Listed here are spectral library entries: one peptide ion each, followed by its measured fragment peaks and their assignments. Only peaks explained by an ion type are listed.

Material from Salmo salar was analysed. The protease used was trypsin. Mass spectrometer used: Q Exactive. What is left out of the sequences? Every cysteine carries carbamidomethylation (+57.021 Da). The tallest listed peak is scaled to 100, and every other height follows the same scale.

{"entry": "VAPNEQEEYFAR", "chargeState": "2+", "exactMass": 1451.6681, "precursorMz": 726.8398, "peak_list": [[171.11,29,"b2"],[175.12,68,"y1"],[341.14,59,"int. PNE"],[393.22,29,"y3"],[556.29,62,"y4"],[633.28,19,"y10-NH3++"],[641.79,54,"y10++"],[685.33,54,"y5"],[750.33,13,"b7-H2O"],[814.37,78,"y6"],[925.41,29,"y7-NH3"],[942.43,61,"y7"],[1053.46,19,"y8-H2O"],[1071.47,80,"y8"],[1185.52,100,"y9"],[1282.58,35,"y10"]]}
Probability correct: 0.99

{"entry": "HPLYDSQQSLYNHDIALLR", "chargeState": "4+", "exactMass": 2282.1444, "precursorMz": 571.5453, "peak_list": [[235.12,75,"b2"],[330.19,74,"b3-H2O"],[348.20,30,"b3"],[419.25,44,"y7++"],[472.32,41,"y4"],[476.27,36,"y8++"],[511.27,24,"b4"],[549.29,29,"y9-NH3++"],[557.80,31,"y9++"],[585.41,75,"y5"],[608.28,53,"b5-H2O"],[626.29,45,"b5"],[700.43,100,"y6"],[837.49,47,"y7"],[1114.59,27,"y9"]]}
Probability correct: 0.99

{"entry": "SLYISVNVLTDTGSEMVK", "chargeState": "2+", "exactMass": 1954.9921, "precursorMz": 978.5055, "peak_list": [[173.13,31,"a2"],[201.12,66,"b2"],[249.16,32,"int. LY-CO"],[277.15,23,"int. LY"],[346.18,29,"b3-H2O"],[364.19,95,"b3"],[377.22,15,"y3"],[400.22,15,"int. SVNV"],[477.27,7,"b4"],[564.31,12,"b5"],[593.30,6,"y5"],[645.37,6,"b6-H2O"],[650.32,26,"y6"],[751.37,58,"y7"],[866.39,37,"y8"],[876.48,4,"b8"],[967.44,62,"y9"],[1062.52,13,"y10-H2O"],[1080.52,100,"y10"],[1179.59,24,"y11"],[1275.63,6,"y12-H2O"],[1276.62,12,"y12-NH3"],[1293.63,61,"y12"],[1392.69,26,"y13"],[1479.74,47,"y14"]]}
Probability correct: 0.99

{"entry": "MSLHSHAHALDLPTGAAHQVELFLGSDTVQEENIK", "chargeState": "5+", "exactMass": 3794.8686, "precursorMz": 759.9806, "peak_list": [[191.08,17,"a2"],[199.07,10,"int. DT-H2O"],[217.08,10,"int. DT"],[219.08,20,"b2"],[260.20,13,"y2"],[371.69,11,"y6-H2O++"],[374.24,21,"y3"],[437.21,14,"int. HALD"],[451.21,18,"b8++"],[486.73,25,"b9++"],[503.28,34,"y4"],[543.27,15,"b10++"],[600.78,100,"b11++"],[632.32,49,"y5"],[657.32,53,"b12++"],[742.37,29,"y6-H2O"],[743.36,51,"y6-NH3"],[764.35,13,"b7"],[820.41,12,"b16++"],[855.93,11,"b17++"],[859.45,45,"y7"],[924.45,21,"b18++"],[960.50,26,"y8"],[988.49,12,"b19++"],[1075.52,13,"y9"],[1102.54,63,"b21++"],[1159.08,57,"b22++"],[1200.56,21,"b11"],[1201.56,28,"y11-H2O"],[1219.59,32,"y11"],[1233.12,36,"y23-H2O++"],[1313.64,22,"b12"]]}
Probability correct: 0.99

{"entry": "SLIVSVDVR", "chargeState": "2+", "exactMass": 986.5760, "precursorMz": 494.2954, "peak_list": [[173.13,68,"a2"],[185.16,15,"int. IV-CO"],[201.12,46,"b2"],[213.16,6,"int. IV"],[257.16,6,"y2-NH3"],[274.19,100,"y2"],[302.13,4,"int. SVD"],[314.21,11,"b3"],[372.19,2,"y3-NH3"],[389.21,3,"y3"],[401.20,3,"int. VSVD"],[488.28,3,"y4"],[557.30,1,"y5-H2O"],[575.31,52,"y5"],[656.37,2,"y6-H2O"],[674.38,57,"y6"],[787.47,37,"y7"]]}
Probability correct: 0.99